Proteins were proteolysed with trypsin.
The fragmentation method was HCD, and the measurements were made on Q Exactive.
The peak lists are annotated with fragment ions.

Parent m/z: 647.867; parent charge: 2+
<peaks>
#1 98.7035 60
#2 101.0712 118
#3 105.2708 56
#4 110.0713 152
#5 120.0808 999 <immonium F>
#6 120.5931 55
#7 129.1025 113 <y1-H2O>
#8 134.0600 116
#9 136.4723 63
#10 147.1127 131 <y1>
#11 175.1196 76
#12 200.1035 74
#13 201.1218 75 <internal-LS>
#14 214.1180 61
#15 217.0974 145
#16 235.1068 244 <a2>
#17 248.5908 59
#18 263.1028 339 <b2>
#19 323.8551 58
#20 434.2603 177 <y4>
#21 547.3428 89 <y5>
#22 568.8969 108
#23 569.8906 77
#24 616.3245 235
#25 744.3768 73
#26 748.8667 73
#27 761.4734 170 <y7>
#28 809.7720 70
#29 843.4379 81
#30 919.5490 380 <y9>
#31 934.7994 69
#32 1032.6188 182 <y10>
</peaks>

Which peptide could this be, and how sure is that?
FDLGTLTLSSLK
Confidence: 0.99

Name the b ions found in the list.
b2.

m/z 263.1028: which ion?
m/z: 263.1028 | Ion: b2 | Description: the first 2 residues (FD), charge 1+

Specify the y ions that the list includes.
y1, y4, y5, y7, y9 and y10.

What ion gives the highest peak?
The m/z 120.0808 peak is immonium F, meaning the immonium ion of phenylalanine.